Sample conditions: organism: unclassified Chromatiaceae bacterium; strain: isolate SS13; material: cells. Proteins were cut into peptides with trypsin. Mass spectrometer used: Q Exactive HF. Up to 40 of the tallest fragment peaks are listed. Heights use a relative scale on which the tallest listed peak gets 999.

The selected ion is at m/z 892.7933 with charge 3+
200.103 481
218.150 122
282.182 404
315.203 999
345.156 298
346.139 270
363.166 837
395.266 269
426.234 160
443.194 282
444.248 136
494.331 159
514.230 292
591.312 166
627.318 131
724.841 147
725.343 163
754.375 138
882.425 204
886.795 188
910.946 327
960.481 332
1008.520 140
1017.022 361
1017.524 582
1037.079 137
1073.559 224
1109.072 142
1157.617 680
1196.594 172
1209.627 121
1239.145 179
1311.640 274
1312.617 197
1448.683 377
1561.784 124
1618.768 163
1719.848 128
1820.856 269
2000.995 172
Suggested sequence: QAYPALLVTTGLHDSQVQYFEPAK (confident)
Modifications: none
Molecular formula: C123H186N30O37
Cleavages seen: 19 of 23
Peaks accounted for: b2 (200.103) | y2 (218.150) | internal PAL (282.182) | y3 (315.203) | b3-18 (345.156) | b3-17 (346.139) | b3 (363.166) | internal PALL (395.266) | y4-18 (426.234) | b4-17 (443.194) | y4 (444.248) | internal PALLV (494.331) | b5-17 (514.230) | y5 (591.312) | b6-17 (627.318) | y12^2 (724.841) | y12^2 isotope (725.343) | y6 (754.375) | y7 (882.425) | precursor-18^3 (886.795) | y16^2 (910.946) | y17^2 (960.481) | y18-17^2 (1008.520) | y18^2 (1017.022) | y18^2 isotope (1017.524) | y19^2 (1073.559) | y20^2 (1109.072) | y21^2 (1157.617) | y10 (1196.594) | y22^2 (1239.145) | y11 (1311.640) | y12 (1448.683) | y13 (1561.784) | y14 (1618.768) | y15 (1719.848) | y16 (1820.856)